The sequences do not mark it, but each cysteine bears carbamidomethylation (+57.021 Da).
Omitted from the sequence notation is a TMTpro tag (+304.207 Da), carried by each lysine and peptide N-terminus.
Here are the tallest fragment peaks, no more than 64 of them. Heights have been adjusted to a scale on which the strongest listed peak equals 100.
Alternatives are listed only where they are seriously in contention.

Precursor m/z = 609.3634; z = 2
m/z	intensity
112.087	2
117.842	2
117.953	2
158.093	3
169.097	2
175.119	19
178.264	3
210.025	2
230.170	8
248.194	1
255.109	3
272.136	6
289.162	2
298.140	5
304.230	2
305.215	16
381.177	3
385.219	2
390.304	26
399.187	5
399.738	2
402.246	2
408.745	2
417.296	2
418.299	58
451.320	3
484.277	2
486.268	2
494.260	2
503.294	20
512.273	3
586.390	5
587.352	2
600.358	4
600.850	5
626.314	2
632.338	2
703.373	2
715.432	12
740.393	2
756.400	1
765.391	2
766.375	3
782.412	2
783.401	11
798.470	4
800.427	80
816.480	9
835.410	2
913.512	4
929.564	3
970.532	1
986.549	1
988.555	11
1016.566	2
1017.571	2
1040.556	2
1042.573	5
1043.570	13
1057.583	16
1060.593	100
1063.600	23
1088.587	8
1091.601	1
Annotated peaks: 175.119 [y1 +R] | 289.162 [y2 +N] | 402.246 [y3 +L] | 503.294 [y4 +T] | 632.338 [y5 +E] | 703.373 [y6 +A] | 800.427 [y7 +P] | 418.299 [b1 +I] | 586.390 [b3 +PA] | 715.432 [b4 +E] | 816.480 [b5 +T] | 929.564 [b6 +L] | 158.093 [y1-NH3] | 272.136 [y2-NH3] | 385.219 [y3-NH3] | 486.268 [y4-NH3] | 782.412 [y7-H2O] | 783.401 [y7-NH3] | 798.470 [b5-H2O] | 390.304 [a1] | 600.358 [p-H2O^2] | 600.850 [p-NH3^2] | 169.097 [internal-PA] | 298.140 [internal-PAE] | 399.187 [internal-PAET] | 512.273 [internal-PAETL] | 626.314 [internal-PAETLN] | 112.087 [immonium R-NH3] | 305.215 [whole tag]
What it could be:
1) IPAETLNR 99%
Modifications: only the fixed ones
Formula: C47[13C]7H93N13[15N]2O16
Monoisotopic mass: 1216.7100 Da
Precursor mass error: +1.8 ppm
Explained intensity: 56%
Measured neutral mass: 1216.712 Da
Stretches of unproven order: none

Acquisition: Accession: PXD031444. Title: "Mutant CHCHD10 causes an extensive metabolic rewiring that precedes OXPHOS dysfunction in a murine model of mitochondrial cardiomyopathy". The sample comes from Mus musculus. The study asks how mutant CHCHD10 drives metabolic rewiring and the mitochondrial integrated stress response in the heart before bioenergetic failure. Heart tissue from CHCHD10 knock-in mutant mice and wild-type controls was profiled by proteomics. Experimental condition: material: heart. The peptides come from proteins digested with trypsin. Instrument: Orbitrap Fusion Lumos; fragmentation: HCD.